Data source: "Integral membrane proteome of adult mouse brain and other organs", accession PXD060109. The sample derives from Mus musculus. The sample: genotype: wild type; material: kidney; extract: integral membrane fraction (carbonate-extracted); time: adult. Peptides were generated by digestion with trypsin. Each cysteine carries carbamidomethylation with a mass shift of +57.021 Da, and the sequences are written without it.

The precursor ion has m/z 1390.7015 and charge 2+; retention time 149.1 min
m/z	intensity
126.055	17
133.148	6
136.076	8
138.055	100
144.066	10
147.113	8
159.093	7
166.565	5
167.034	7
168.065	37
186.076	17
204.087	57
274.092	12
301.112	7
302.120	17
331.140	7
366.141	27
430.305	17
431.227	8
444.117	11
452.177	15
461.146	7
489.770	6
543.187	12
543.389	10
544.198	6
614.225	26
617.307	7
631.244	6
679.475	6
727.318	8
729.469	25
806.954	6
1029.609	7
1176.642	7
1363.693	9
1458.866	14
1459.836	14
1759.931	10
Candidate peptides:
- QGDCVALFMGNEPAYVWIWLGLLK (0.90)
Modifications: only the fixed ones | Molecular formula: C131H194N30O33S2 | Monoisotopic mass: 2779.3866 Da | Precursor mass error: +0.7 ppm | Intensity explained: 30% | Bonds covered: 7 of 23 | Protein: Long-chain fatty acid transport protein 2 (Slc27a2, O35488) | Residues: 103-126 | Species: Mus musculus | Precursor neutral mass: 2779.388 Da | Residues the ladder does not order: Q1-D3, V5-E12, P13-I18, G21-L23
Identified fragments:
614.23 → b6-NH3
729.47 → y6
430.31 → y4
1458.87 → y12
543.19 → b5-NH3
444.12 → b4-NH3
543.39 → y5
431.23 → int PAYV
727.32 → b7-NH3
147.11 → y1
136.08 → imm(Y)
159.09 → imm(W)
617.31 → int PAYVW
461.15 → b4
301.11 → b3